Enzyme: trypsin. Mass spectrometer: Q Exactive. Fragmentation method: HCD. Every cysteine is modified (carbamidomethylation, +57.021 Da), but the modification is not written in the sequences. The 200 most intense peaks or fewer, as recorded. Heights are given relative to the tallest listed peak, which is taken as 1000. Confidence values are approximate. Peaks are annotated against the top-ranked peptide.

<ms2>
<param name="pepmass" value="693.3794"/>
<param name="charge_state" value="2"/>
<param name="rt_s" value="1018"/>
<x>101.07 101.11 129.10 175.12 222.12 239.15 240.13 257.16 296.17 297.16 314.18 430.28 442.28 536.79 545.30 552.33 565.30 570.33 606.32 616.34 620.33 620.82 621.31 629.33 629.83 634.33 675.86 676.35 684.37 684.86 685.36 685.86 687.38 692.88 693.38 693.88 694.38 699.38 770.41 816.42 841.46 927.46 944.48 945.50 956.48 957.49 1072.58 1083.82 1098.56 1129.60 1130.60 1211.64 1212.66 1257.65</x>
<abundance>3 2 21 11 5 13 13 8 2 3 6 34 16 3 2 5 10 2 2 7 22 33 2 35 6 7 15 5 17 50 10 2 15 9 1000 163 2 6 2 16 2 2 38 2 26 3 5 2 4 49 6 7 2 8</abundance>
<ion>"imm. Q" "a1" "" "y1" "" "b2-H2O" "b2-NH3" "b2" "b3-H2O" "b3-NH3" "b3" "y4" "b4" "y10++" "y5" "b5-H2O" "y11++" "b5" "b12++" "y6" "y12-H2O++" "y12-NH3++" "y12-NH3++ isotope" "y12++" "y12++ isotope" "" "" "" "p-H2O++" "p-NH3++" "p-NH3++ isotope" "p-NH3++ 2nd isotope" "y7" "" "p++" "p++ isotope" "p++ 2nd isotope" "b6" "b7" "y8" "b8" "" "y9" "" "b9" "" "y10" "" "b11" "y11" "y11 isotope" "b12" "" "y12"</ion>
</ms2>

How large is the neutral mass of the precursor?
Using (m/z − 1.00728) × 2, the mass is 1384.744 Da.

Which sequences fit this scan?
1. KQGKQEAADAALR (very high, 99%)

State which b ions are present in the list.
b2, b3, b4, b5, b6, b7, b8, b9, b11 and b12.

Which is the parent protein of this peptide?
Double-stranded RNA-specific adenosine deaminase (ADAR, P55265), residues 778 to 790.